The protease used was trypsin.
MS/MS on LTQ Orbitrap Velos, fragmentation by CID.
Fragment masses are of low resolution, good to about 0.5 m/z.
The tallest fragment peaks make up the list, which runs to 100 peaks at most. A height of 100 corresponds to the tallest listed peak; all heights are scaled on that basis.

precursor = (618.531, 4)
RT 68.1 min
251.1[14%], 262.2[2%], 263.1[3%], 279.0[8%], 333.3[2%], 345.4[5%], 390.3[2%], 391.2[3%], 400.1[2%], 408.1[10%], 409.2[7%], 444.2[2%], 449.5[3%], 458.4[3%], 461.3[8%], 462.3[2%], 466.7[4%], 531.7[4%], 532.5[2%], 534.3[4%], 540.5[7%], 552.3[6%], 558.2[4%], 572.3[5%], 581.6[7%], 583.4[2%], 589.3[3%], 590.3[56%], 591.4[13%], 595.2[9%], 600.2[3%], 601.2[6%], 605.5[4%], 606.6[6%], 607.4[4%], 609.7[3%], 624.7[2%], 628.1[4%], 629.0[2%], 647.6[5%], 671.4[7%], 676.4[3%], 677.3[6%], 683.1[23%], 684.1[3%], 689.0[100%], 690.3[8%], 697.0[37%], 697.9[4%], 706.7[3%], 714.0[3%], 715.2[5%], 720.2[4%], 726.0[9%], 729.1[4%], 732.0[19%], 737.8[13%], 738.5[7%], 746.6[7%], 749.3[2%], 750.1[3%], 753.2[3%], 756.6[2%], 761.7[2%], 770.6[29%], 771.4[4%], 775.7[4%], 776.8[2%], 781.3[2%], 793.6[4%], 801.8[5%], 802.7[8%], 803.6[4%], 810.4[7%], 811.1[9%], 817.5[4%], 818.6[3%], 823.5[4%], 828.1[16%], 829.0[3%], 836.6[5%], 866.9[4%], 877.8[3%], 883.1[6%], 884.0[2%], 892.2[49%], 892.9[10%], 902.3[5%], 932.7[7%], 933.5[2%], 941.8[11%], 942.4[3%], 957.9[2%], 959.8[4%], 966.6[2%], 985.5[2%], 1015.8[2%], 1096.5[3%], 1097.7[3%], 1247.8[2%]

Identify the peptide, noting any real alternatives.
  DYEPLYHPDYVFDQVEQADK [99%]

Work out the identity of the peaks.
y2+ +DK at 262.2 | y3+ +A at 333.3 | y4+ +Q at 461.3 | y5+ +E at 590.3 | y7+ +QV at 817.5 | y17+++ at 689.0 | y18+++ +E at 732.0 | b2+ +DY at 279.0 | b3+ +E at 408.1 | b6+ +PLY at 781.3 | b11++ at 697.0 | b12++ +F at 770.6 | b13++ +D at 828.1 | b14++ +Q at 892.2 | b15++ +V at 941.8 | y18-H2O+++ at 726.0 | a2+ at 251.1 | y4+ iso1 at 462.3 | y5+ iso1 at 591.4 | y7+ iso1 at 818.6

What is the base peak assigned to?
m/z 689.0 is identified as y17+++, representing the last 17 residues (PLYHPDYVFDQVEQADK), charge 3+.

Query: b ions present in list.
b2, b3, b6, b11, b12, b13, b14 and b15.

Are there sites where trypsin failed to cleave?
It has none.